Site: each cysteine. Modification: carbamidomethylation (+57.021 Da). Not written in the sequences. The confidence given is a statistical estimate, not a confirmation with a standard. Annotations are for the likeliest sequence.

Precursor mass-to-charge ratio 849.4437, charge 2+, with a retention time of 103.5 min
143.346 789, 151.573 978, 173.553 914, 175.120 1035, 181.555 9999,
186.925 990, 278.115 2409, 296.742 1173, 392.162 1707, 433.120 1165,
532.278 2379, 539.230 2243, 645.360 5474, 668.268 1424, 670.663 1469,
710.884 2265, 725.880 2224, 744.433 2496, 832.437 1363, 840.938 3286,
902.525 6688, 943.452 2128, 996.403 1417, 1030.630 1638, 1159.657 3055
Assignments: y1 = 175.120, b2 = 278.115, b3 = 392.162, b4 = 539.230, y10-NH3++ = 645.360, b5 = 668.268, y11++ = 710.884, prec-NH3++ = 840.938, y7 = 902.525, y8 = 1030.630, y9 = 1159.657
Suggested sequence: NYNFEKPFLWLAR
Conf.: 0.99
Chemical formula: C83H116N20O19
Mass error: +0.2 ppm
Intensity explained: 51%
Protein's organism: Mus musculus
Measured neutral mass: 1696.873 Da

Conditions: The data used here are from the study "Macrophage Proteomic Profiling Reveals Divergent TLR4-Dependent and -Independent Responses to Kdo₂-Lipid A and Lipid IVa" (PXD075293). The sample was taken from Mus musculus. Proteins were proteolysed with trypsin. How were the spectra acquired? On LTQ Orbitrap Elite, using HCD.